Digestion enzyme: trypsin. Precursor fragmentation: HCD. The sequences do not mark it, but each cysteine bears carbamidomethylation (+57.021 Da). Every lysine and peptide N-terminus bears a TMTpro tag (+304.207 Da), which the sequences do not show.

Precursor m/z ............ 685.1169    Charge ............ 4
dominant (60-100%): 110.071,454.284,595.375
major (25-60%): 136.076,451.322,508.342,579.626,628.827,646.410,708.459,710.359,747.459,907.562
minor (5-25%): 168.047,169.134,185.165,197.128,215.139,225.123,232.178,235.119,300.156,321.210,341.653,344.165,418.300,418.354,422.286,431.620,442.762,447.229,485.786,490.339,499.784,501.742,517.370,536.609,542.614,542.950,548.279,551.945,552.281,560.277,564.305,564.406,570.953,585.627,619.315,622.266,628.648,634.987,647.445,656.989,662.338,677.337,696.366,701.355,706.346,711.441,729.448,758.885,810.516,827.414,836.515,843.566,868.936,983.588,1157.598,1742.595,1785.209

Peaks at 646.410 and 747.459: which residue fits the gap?
Gap 101.049: threonine (T), residue mass 101.048.

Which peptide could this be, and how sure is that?
IVETHNEEYPHTFQISGK
Estimated probability: 0.99

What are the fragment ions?
451.32 (y1 +K), 508.34 (y2 +G), 595.38 (y3 +S), 708.46 (y4 +I), 836.52 (y5 +Q), 983.59 (y6 +F), 418.30 (b1 +I), 517.37 (b2 +V), 646.41 (b3 +E), 747.46 (b4 +T), 442.76 (b5^2 +H), 499.78 (b6^2 +N), 564.31 (b7^2 +E), 628.83 (b8^2 +E), 710.36 (b9^2 +Y), 758.89 (b10^2 +P), 827.41 (b11^2 +H), 551.95 (b11^3), 585.63 (b12^3 +T), 677.34 (b14^3 +FQ), 729.45 (b4-H2O), 701.36 (b9-H2O^2), 868.94 (b12-H2O^2), 235.12 (internal PH), 110.07 (immonium H), 136.08 (immonium Y)